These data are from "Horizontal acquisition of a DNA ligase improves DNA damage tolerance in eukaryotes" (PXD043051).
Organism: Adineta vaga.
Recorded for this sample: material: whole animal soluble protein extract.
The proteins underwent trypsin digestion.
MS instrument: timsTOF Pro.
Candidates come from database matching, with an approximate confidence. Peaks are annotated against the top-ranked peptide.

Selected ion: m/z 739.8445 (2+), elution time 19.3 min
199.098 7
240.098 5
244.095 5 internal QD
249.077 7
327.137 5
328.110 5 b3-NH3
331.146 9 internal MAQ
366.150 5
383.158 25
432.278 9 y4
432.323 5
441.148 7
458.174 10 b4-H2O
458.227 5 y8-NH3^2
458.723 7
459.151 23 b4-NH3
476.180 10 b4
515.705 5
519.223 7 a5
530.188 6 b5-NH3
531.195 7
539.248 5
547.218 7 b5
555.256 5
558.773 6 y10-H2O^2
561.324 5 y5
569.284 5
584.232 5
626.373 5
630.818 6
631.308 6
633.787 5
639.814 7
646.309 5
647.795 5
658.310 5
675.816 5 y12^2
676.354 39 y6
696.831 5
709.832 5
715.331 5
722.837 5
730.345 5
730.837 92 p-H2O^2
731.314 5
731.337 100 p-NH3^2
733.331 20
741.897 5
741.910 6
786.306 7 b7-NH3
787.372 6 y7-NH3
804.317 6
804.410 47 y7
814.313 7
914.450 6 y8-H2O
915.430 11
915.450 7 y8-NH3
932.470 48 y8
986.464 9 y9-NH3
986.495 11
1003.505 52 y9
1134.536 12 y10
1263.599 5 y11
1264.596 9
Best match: QSEMAQQDETIAK [0.99]
Modifications: none; Precursor mass error: +1.7 ppm; Explained intensity: 68%; Bond coverage: 9 of 12; Observed mass: 1477.674 Da; Cleavage: one end was not made by the enzyme; Order not shown by the fragments: T10-K13